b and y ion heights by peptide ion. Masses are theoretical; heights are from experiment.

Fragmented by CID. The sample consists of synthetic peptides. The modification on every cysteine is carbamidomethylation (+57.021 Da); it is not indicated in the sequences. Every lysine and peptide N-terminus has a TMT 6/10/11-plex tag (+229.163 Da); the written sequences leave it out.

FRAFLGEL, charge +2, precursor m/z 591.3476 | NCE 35
318.166 <1%> (y3)
376.226 <7%> (b4^2+)
377.239 <2%> (b1)
431.250 <1%> (y4)
432.768 <9%> (b5^2+)
461.279 <13%> (b6^2+)
525.800 <100%> (b7^2+)
533.340 <3%> (b2)
751.445 <3%> (b4)
805.457 <2%> (y7)
864.529 <5%> (b5)
921.551 <4%> (b6)
1050.593 <4%> (b7)

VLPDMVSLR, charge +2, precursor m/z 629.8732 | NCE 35
288.203 <2%> (y2)
329.239 <31%> (b1)
375.235 <2%> (y3)
442.323 <32%> (b2)
465.758 <2%> (y8^2+)
474.303 <4%> (y4)
539.375 <3%> (b3)
605.344 <100%> (y5)
654.402 <75%> (b4)
720.371 <5%> (y6)
785.443 <14%> (b5)
817.424 <41%> (y7)
884.511 <14%> (b6)
930.508 <39%> (y8)
971.543 <10%> (b7)
1084.627 <7%> (b8)

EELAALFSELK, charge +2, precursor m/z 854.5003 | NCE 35
359.213 <41%> (b1)
376.276 <55%> (y1)
488.255 <76%> (b2)
489.360 <76%> (y2)
601.339 <55%> (b3)
618.402 <24%> (y3)
672.377 <81%> (b4)
675.398 <1%> (y10^2+)
705.434 <67%> (y4)
743.414 <100%> (b5)
856.498 <18%> (b6)
965.587 <62%> (y6)
1003.566 <45%> (b7)
1036.624 <69%> (y7)
1090.598 <16%> (b8)
1107.661 <54%> (y8)
1219.641 <41%> (b9)
1220.745 <71%> (y9)
1332.725 <29%> (b10)
1349.788 <45%> (y10)

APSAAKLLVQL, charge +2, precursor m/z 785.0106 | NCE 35
301.207 <17%> (b1)
398.260 <1%> (b2)
472.313 <1%> (y4)
485.292 <2%> (b3)
492.816 <8%> (b6^2+)
542.868 <2%> (y8^2+)
549.358 <26%> (b7^2+)
556.329 <6%> (b4)
605.900 <77%> (b8^2+)
627.366 <3%> (b5)
634.911 <19%> (y10^2+)
655.434 <100%> (b9^2+)
719.463 <73%> (b10^2+)
942.655 <4%> (y6)
984.624 <3%> (b6)
1013.692 <5%> (y7)
1084.729 <2%> (y8)
1097.708 <2%> (b7)
1171.761 <1%> (y9)
1210.792 <3%> (b8)
1268.814 <38%> (y10)
1309.861 <5%> (b9)